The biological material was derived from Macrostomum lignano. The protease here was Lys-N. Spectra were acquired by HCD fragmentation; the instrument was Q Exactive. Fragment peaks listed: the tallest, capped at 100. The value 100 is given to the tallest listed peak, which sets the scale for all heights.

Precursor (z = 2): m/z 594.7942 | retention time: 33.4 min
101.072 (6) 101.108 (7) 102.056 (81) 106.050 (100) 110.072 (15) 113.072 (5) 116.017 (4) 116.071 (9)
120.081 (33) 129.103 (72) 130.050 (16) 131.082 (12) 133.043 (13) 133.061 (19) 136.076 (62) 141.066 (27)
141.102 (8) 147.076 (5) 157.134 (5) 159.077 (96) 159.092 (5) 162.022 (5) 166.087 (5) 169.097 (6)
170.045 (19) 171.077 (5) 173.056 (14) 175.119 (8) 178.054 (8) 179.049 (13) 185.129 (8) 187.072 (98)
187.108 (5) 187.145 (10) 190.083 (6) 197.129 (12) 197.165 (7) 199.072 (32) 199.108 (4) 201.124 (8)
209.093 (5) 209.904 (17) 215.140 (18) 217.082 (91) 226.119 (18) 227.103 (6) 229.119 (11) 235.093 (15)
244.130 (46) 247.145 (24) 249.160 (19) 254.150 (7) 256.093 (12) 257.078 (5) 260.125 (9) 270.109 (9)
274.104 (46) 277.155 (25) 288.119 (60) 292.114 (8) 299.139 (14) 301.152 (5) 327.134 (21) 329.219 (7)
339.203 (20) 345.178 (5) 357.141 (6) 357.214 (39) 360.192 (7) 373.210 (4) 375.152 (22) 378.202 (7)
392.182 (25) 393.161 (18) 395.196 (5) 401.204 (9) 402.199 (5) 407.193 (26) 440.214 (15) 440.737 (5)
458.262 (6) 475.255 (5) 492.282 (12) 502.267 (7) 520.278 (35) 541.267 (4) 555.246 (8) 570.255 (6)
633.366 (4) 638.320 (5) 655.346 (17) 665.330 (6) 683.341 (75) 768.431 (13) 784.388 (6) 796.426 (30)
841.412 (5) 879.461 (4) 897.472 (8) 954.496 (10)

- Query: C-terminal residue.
  S = serine.

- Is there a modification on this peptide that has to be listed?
  No, none to report.

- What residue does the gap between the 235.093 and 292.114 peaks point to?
  The step is 57.021; glycine (G) has residue mass 57.021 and matches it.

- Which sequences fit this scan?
  * KDIYYITGES (99%)

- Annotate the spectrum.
  * 101.11 = a1
* 102.06 = immonium E
* 106.05 = y1
* 136.08 = immonium Y
* 217.08 = y2-H2O
* 226.12 = b2-H2O
* 227.10 = b2-NH3
* 235.09 = y2
* 244.13 = b2
* 270.11 = int TGE-H2O
* 274.10 = y3-H2O
* 288.12 = int TGE
* 292.11 = y3
* 329.22 = a3
* 339.20 = b3-H2O
* 357.21 = b3
* 360.19 = int YIT-H2O
* 375.15 = y4-H2O
* 378.20 = int YIT
* 392.18 = int DIY
* 393.16 = y4
* 401.20 = int ITGE
* 492.28 = a4
* 502.27 = b4-H2O
* 520.28 = b4
* 541.27 = int YYIT
* 555.25 = int DIYY
* 655.35 = a5
* 665.33 = b5-H2O
* 683.34 = b5
* 768.43 = a6
* 796.43 = b6
* 879.46 = b7-H2O
* 897.47 = b7
* 954.50 = b8

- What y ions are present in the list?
  y1, y2, y3 and y4.

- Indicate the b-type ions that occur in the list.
  b2, b3, b4, b5, b6, b7 and b8.